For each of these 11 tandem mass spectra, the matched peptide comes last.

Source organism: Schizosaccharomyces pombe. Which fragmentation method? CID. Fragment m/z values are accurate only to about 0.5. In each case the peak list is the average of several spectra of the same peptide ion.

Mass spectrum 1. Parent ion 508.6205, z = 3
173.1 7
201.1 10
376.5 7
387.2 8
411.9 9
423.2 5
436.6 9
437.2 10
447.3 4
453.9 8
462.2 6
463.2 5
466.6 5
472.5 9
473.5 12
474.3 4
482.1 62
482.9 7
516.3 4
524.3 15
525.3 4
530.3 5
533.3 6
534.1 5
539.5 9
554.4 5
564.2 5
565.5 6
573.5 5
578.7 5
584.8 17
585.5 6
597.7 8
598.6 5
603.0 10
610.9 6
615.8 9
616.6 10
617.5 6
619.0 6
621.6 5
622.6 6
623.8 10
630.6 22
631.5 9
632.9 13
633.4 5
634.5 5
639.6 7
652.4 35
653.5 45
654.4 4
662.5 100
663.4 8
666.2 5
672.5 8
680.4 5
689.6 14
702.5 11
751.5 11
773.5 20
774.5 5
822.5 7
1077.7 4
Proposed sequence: TVFVSPAAVQTYLK
Est. probability: 0.99
Explained peaks: 662.5 -> y12^2+, 653.5 -> y12-18^2+, 652.4 -> y5, 773.5 -> b8, 524.3 -> y4, 689.6 -> b13^2+, 632.9 -> b12^2+, 702.5 -> b7, 751.5 -> y6, 437.2 -> b9^2+, 201.1 -> b2, 623.8 -> b12-18^2+, 539.5 -> y10^2+, 411.9 -> y7^2+, 173.1 -> a2, 822.5 -> y7, 774.5 -> b8 isotope, 423.2 -> y3, 634.5 -> y5-18, 516.3 -> b5-18, 525.3 -> y4 isotope, 1077.7 -> y10

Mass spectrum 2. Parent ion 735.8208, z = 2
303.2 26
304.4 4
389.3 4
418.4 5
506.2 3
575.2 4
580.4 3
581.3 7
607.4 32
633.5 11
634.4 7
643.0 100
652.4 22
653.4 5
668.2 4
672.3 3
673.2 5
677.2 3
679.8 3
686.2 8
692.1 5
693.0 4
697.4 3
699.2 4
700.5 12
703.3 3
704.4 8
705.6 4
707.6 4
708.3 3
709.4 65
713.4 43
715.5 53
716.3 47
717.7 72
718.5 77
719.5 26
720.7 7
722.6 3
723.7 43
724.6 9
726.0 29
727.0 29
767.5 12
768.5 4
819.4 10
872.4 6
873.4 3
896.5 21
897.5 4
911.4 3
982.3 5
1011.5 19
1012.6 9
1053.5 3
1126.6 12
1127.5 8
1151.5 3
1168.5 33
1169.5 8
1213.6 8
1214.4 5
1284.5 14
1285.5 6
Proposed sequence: SVASDDEDAYDKR
Est. probability: 0.99
Explained peaks: 643.0 -> y11^2+, 1168.5 -> b11, 607.4 -> y10^2+, 727.0 -> precursor-18^2+, 303.2 -> y2, 652.4 -> y5, 896.5 -> y7, 1011.5 -> y8, 1284.5 -> y11, 1126.6 -> y9, 767.5 -> y6, 819.4 -> b8, 1012.6 -> y8 isotope, 1213.6 -> y10, 1169.5 -> b11 isotope, 704.4 -> b7, 1127.5 -> y9 isotope, 581.3 -> y4, 872.4 -> b9-18, 1285.5 -> y11 isotope, 653.4 -> y5 isotope, 1214.4 -> y10 isotope, 418.4 -> y3, 575.2 -> b6, 705.6 -> b7 isotope, 897.5 -> y7 isotope, 768.5 -> y6 isotope, 1053.5 -> b10, 1151.5 -> b11-17

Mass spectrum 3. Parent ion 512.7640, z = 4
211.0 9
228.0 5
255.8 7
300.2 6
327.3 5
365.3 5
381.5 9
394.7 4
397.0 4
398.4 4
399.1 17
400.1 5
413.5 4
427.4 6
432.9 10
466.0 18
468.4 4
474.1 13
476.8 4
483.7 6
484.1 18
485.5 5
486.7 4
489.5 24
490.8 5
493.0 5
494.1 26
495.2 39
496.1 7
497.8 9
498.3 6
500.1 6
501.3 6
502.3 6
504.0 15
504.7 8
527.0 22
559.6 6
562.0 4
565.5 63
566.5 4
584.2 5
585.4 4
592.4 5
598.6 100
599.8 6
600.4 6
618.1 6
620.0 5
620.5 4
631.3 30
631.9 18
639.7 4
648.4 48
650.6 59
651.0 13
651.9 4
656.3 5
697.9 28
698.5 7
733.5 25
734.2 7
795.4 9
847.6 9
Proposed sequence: VGVVDLAVGGMHSAALSHDGR
Est. probability: 0.99
Explained peaks: 598.6 -> y18^3+, 565.5 -> y17^3+, 650.6 -> y20^3+, 648.4 -> y13^2+, 697.9 -> y14^2+, 733.5 -> y15^2+, 489.5 -> y15^3+, 527.0 -> y16^3+, 484.1 -> y4, 432.9 -> y13^3+, 847.6 -> y17^2+

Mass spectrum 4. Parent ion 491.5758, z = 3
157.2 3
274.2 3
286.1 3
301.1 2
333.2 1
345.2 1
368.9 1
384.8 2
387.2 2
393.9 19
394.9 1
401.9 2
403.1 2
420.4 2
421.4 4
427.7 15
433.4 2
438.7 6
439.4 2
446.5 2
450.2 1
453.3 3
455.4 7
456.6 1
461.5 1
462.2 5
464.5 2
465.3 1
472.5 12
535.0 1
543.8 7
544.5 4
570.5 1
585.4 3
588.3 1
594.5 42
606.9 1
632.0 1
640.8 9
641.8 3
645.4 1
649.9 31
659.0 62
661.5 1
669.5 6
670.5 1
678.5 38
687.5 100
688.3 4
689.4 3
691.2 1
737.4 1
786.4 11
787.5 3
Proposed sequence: VGETYHPPTASGTR
Est. probability: 0.99
Explained peaks: 687.5 -> y13^2+, 659.0 -> y12^2+, 594.5 -> y11^2+, 678.5 -> y13-18^2+, 649.9 -> b13^2+, 393.9 -> y8^2+, 786.4 -> y8, 640.8 -> b13-18^2+, 543.8 -> y10^2+, 462.2 -> y9^2+, 585.4 -> y11-18^2+, 787.5 -> y8 isotope, 286.1 -> b3, 420.4 -> y4, 387.2 -> b4

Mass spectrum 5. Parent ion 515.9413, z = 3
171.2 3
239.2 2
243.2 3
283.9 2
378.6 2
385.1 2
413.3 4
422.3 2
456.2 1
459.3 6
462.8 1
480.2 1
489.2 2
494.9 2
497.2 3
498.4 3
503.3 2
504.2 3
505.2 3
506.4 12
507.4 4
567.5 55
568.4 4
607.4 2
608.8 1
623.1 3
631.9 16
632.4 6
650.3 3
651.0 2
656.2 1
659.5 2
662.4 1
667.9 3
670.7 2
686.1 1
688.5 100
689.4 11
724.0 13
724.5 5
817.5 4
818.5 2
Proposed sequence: VALEPVRPFEM[Oxidation]NK
Est. probability: 0.90
Explained peaks: 688.5 -> y11^2+, 567.5 -> y9^2+, 631.9 -> y10^2+, 724.0 -> y12^2+, 413.3 -> b4, 171.2 -> b2, 243.2 -> y2-18

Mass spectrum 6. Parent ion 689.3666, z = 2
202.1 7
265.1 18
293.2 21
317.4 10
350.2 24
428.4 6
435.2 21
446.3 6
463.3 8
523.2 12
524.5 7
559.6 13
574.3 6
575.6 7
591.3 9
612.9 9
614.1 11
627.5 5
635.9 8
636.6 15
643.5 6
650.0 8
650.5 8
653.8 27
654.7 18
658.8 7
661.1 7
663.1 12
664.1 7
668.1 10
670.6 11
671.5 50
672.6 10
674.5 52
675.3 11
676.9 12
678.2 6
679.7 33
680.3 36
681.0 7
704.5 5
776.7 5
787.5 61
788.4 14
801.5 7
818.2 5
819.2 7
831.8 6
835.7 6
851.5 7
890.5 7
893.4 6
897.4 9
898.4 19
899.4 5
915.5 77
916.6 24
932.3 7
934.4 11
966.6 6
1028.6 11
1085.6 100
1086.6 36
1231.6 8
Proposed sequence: YEGLQLDLEGLK
Est. probability: 0.99
Explained peaks: 1085.6 -> y10, 915.5 -> y8, 787.5 -> y7, 674.5 -> y6, 680.3 -> precursor-18^2+, 1086.6 -> y10 isotope, 350.2 -> b3, 916.6 -> y8 isotope, 435.2 -> a4, 293.2 -> b2, 265.1 -> a2, 788.4 -> y7 isotope, 559.6 -> y5, 1028.6 -> y9, 317.4 -> y3, 591.3 -> b5, 1231.6 -> b11, 463.3 -> b4, 801.5 -> b7-18, 446.3 -> y4, 428.4 -> y4-18, 574.3 -> b5-17, 704.5 -> b6

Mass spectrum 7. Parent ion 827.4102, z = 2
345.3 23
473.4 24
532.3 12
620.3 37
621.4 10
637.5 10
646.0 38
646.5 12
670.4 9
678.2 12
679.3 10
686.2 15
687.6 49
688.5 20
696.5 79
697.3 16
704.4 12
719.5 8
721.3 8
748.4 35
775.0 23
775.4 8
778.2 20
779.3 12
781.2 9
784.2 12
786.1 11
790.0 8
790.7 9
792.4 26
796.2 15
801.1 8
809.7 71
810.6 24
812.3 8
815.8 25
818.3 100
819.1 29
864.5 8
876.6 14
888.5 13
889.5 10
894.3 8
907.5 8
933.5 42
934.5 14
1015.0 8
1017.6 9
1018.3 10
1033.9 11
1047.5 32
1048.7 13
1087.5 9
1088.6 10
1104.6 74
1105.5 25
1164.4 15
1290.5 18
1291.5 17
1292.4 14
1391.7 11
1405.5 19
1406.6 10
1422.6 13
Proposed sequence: VYTWGNGQQFQLGR
Est. probability: 0.99
Explained peaks: 818.3 -> precursor-18^2+, 696.5 -> y12^2+, 1104.6 -> y10, 933.5 -> y8, 646.0 -> y11^2+, 620.3 -> y5, 748.4 -> y6, 1047.5 -> y9, 1105.5 -> y10 isotope, 473.4 -> y4, 345.3 -> y3, 778.2 -> b7 or y13^2+, 1290.5 -> y11, 876.6 -> y7, 934.5 -> y8 isotope, 888.5 -> b8-18, 1422.6 -> b12, 1048.7 -> y9 isotope, 704.4 -> b6-17, 532.3 -> b4-18, 1391.7 -> y12, 621.4 -> y5 isotope, 1087.5 -> y10-17, 721.3 -> b6

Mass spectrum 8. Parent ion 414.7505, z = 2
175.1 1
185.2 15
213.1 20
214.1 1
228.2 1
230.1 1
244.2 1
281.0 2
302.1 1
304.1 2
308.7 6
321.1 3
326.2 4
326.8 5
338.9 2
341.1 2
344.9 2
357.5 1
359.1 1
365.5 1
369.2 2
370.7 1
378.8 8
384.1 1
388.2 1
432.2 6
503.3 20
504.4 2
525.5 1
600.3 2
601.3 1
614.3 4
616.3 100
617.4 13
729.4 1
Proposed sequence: VIIAQER
Est. probability: 0.99
Explained peaks: 616.3 -> y5, 213.1 -> b2, 503.3 -> y4, 185.2 -> a2, 617.4 -> y5 isotope, 432.2 -> y3, 308.7 -> y5^2+, 326.2 -> b3, 504.4 -> y4 isotope, 304.1 -> y2

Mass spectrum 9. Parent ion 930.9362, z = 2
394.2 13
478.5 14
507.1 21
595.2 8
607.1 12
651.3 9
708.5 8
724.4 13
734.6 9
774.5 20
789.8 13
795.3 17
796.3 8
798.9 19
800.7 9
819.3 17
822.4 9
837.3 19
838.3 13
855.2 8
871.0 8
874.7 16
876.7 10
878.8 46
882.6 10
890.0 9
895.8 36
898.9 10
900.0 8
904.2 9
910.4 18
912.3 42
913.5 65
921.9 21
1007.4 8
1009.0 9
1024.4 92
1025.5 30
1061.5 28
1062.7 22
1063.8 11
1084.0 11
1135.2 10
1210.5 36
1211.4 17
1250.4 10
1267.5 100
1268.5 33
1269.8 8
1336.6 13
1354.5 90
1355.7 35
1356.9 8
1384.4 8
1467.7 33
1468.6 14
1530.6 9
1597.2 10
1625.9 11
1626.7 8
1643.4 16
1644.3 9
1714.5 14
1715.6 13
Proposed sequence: TYEISGWNDSTEFLAK
Est. probability: 0.99
Explained peaks: 1267.5 -> y11, 1024.4 -> y9, 1354.5 -> y12, 1210.5 -> y10, 1355.7 -> y12 isotope, 1467.7 -> y13, 1268.5 -> y11 isotope, 1025.5 -> y9 isotope, 921.9 -> precursor-18^2+, 507.1 -> b4, 837.3 -> b7, 798.9 -> y14^2+, 910.4 -> y8, 795.3 -> y7, 819.3 -> b7-18, 1211.4 -> y10 isotope, 1468.6 -> y13 isotope, 838.3 -> b7 isotope, 789.8 -> y14-18^2+, 1336.6 -> y12-18, 394.2 -> b3, 651.3 -> b6, 1530.6 -> b13, 1007.4 -> y9-17, 796.3 -> y7 isotope, 708.5 -> y6

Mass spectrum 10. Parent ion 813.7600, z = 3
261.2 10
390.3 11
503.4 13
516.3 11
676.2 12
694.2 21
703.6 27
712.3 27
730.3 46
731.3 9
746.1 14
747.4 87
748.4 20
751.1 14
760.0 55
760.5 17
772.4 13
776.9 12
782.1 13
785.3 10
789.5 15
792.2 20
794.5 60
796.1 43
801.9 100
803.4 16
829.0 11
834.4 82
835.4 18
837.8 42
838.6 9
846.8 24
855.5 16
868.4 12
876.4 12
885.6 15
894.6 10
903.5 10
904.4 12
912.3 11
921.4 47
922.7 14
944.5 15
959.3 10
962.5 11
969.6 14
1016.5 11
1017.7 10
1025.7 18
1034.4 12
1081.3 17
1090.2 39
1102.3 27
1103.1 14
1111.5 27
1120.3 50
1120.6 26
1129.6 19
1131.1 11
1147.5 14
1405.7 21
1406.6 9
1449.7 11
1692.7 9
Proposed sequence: TVSDLTISQAIFELSSPFLENK
Est. probability: 0.99
Explained peaks: 747.4 -> y6, 834.4 -> y7, 794.5 -> b15-18^2+, 760.0 -> b14^2+, 1120.3 -> y20^2+, 921.4 -> y8, 730.3 -> b7, 837.8 -> b16-18^2+, 1090.2 -> b20^2+, 712.3 -> y12^2+ or b7-18, 703.6 -> b13^2+ or y12-18^2+, 1405.7 -> b13, 748.4 -> y6 isotope, 1129.6 -> b11, 1025.7 -> b19^2+, 835.4 -> y7 isotope, 855.5 -> y15^2+, 1147.5 -> b21^2+, 751.1 -> b14-18^2+, 503.4 -> y4, 1034.4 -> y9, 904.4 -> y8-17, 912.3 -> y16^2+, 962.5 -> y17^2+, 390.3 -> y3, 516.3 -> b5, 261.2 -> y2, 731.3 -> b7 isotope, 1406.6 -> b13 isotope

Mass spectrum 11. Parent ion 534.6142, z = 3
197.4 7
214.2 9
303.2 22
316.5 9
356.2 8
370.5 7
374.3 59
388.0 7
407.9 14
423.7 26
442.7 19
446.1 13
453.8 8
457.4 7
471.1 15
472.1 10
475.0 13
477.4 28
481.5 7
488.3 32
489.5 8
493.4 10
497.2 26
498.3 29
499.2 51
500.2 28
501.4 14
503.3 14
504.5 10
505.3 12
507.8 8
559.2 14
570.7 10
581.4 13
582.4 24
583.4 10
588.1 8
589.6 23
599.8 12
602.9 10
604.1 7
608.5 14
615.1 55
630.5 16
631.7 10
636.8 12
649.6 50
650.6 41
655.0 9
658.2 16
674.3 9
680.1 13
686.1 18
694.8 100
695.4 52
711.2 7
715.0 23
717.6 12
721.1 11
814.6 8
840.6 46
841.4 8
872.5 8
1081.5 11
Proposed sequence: VNPISAEELQFAQR
Est. probability: 0.99
Explained peaks: 694.8 -> y12^2+, 374.3 -> y3, 615.1 -> b11^2+, 649.6 -> y5, 840.6 -> b8, 477.4 -> b9^2+, 582.4 -> b6, 303.2 -> y2, 686.1 -> y12-18^2+, 503.3 -> y4-18, 493.4 -> b5-18, 583.4 -> b6 isotope, 214.2 -> b2, 841.4 -> b8 isotope, 356.2 -> b7^2+ or y3-18